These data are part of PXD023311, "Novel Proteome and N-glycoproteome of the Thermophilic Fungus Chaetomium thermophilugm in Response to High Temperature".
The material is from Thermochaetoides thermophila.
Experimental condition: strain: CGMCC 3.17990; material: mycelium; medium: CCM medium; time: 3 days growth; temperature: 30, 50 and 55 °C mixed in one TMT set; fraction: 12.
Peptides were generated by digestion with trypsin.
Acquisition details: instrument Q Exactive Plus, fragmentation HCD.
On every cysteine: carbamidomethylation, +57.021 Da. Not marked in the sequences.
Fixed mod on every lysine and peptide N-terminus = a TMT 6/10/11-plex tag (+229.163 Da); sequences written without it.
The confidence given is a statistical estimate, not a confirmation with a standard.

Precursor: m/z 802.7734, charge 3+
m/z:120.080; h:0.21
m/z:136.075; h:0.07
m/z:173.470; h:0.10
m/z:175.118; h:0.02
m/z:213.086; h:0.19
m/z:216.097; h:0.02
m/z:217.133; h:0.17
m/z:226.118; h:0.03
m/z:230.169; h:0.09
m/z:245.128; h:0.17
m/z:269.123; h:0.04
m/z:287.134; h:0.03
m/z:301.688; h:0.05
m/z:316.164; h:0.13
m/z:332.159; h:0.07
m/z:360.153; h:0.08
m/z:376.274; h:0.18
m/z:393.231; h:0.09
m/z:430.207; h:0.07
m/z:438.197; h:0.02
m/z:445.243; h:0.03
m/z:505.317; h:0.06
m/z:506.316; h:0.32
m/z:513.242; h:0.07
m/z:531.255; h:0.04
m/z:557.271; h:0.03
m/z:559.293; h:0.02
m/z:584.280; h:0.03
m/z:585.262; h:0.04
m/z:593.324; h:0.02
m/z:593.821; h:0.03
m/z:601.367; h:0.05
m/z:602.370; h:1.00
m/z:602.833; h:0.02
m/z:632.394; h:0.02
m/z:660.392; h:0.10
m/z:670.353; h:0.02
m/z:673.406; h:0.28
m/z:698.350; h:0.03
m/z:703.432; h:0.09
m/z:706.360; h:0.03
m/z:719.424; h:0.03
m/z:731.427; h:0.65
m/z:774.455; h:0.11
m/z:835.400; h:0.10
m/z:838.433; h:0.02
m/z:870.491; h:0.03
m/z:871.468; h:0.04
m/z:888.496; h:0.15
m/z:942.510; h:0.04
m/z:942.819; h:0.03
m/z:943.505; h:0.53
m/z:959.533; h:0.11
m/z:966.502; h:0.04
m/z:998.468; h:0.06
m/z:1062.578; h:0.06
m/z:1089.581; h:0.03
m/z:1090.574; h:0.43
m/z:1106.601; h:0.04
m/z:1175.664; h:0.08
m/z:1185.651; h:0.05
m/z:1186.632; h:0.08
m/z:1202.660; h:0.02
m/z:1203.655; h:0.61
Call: YLPGAPDFIPFANTAPEK
Certainty: near certain
Not ruled out: none in contention
Elemental formula: C109[13C]8H174N22[15N]2O30 | Precursor error: -2.2 ppm | Bond coverage: 15 of 17 | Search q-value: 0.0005 | Source protein: serine--tRNA ligase (CTHT_0028030, G0S7G2) | Taxon: Chaetomium thermophilum | Measured neutral mass: 2405.298 Da | Residues whose order the peaks leave open: P3-G4, P6-D7
Assignments: 602.370 (y3); 731.427 (b5); 1203.655 (b9); 943.505 (b7); 1090.574 (b8); 506.316 (b2); 673.406 (y4); 120.080 (immonium F); 213.086 (int PD); 376.274 (y1); 217.133 (int PF-CO); 245.128 (int PF); 888.496 (y6); 316.164 (int PFA); 774.455 (y5); 959.533 (y7); 660.392 (b4); 703.432 (a5); 230.169 (intact tag); 393.231 (b1); 360.153 (int PDF); 1186.632 (y9-NH3); 1175.664 (a9); 430.207 (int PFAN); 136.075 (immonium Y); 505.317 (y2); 1062.578 (a8); 301.688 (y3++); 1185.651 (b9-H2O); 269.123 (int ANT-H2O); 942.510 (y7-NH3); 585.262 (int PGAPDF); 531.255 (int PFANT); 871.468 (y6-NH3); 1106.601 (y8); 226.118 (int PGA); 870.491 (y6-H2O); 593.821 (y9-NH3++); 1089.581 (y8-NH3); 287.134 (int ANT); 593.324 (y9-H2O++); 216.097 (int NT); 438.197 (int PGAPD); 632.394 (a4)